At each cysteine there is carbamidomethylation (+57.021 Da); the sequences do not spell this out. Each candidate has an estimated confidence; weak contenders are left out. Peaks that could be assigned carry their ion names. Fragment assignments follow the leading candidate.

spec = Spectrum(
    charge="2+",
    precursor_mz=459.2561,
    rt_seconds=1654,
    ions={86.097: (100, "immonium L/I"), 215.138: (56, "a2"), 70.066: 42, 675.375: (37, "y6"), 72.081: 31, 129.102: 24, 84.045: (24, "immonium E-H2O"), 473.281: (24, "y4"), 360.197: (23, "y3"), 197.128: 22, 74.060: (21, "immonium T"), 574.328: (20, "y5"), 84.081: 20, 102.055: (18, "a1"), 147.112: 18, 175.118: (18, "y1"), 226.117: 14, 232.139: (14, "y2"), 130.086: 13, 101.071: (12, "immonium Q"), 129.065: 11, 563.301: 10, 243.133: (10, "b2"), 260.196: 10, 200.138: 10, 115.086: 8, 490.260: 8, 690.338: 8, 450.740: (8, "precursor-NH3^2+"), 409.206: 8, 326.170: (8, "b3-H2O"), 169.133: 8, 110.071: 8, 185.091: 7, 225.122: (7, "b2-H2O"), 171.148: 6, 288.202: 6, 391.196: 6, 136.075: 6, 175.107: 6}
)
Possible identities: {"EITTLQGR": "confident"}
Chemical formula: C38H68N12O14; Calculated monoisotopic mass: 916.4978 Da; Share of listed intensity explained: 56%; Bond coverage: 6 of 7; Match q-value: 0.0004; Protein: Myosin-10-like (myh14, A0A671X9Y8); Residues: 1151-1158; Protein's organism: Sparus aurata

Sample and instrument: The sample under study is from Sparus aurata. Conditions of this sample: material: skin mucus; treatment: hypoxia. The digesting enzyme was trypsin. Instrument used: Q Exactive.